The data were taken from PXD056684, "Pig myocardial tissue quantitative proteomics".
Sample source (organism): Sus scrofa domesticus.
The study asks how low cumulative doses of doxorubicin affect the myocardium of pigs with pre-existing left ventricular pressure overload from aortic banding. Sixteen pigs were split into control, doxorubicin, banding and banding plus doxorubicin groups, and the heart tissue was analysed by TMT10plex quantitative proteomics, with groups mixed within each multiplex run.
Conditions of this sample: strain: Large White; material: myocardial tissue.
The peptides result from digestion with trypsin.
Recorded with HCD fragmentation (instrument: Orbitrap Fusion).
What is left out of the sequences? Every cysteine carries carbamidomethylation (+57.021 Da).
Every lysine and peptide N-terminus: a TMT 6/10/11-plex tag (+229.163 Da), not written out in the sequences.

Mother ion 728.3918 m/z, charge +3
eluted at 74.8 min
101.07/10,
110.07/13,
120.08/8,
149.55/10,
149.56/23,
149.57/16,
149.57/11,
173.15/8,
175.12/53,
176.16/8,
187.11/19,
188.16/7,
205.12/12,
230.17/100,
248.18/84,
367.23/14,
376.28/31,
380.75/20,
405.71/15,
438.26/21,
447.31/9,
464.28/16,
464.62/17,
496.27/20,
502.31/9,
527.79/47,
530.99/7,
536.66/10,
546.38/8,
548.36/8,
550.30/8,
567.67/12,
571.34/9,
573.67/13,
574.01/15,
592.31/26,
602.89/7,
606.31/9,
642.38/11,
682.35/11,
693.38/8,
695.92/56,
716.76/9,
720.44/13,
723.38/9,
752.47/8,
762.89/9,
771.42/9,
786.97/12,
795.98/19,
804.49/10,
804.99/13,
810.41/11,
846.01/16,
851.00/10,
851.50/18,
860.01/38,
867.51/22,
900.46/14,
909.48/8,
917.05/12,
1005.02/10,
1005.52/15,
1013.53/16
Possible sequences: {"HEWQVNGLDDIKDR": 0.99}
Mods: only the fixed ones
Elemental formula: C90[13C]8H153N25[15N]2O29
Calculated monoisotopic mass: 2182.1537 Da
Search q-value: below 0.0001
Protein: Cofilin-2 (CFL2, Q5G6V9)
Protein positions: 133-146
Measured neutral mass: 2182.154 Da
Order taken from the database: N6-D9, I11-D13
Interpreted peaks: {"whole tag": 230.17, "y1": 175.12, "y5++": 438.26, "y4++": 380.75, "b2": 496.27, "b13++ isotope": 1005.52, "b4++": 405.71, "b1": 367.23, "y13-NH3++": 900.46, "imm H": 110.07, "b3": 682.35, "b4": 810.41, "imm Q": 101.07, "b13++": 1005.02, "b5": 909.48}